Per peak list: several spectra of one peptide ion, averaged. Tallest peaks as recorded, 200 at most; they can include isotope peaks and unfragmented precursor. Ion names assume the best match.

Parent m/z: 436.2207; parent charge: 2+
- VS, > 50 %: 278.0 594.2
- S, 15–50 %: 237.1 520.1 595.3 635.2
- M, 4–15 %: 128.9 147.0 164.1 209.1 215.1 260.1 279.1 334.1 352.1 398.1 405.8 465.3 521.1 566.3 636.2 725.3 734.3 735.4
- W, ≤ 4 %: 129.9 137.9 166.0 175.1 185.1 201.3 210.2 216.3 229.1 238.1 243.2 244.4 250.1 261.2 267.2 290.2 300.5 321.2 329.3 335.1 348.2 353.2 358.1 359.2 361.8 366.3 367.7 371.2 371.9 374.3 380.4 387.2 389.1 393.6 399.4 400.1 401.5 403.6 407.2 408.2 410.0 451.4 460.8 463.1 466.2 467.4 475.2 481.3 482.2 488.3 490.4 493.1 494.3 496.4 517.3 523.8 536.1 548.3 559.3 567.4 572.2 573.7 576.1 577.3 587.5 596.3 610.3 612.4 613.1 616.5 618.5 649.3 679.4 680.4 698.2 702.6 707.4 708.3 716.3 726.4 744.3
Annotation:
y1: 147.0
y2: 278.0
y4: 520.1
y5: 635.2
y6: 734.3
b2: 237.1
b3: 352.1
b4: 465.3
b5: 594.2
b6: 725.3
y2-H2O: 260.1
y3-H2O: 389.1
b3-H2O: 334.1
a2: 209.1
a5: 566.3
b3 iso1: 353.2
b4 iso1: 466.2
y4 iso1: 521.1
b5 iso1: 595.3
y5 iso1: 636.2
b6 iso1: 726.4
y6 iso1: 735.4
Proposed peptide: HVDIEMK (confidence 99%)
Chemical formula: C37H62N10O12S
Calculated mass: 870.4269 Da
Share of listed intensity explained: 73%

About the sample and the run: The sample comes from Schizosaccharomyces pombe. MS/MS fragmentation: CID. Fragment m/z values are accurate only to about 0.5.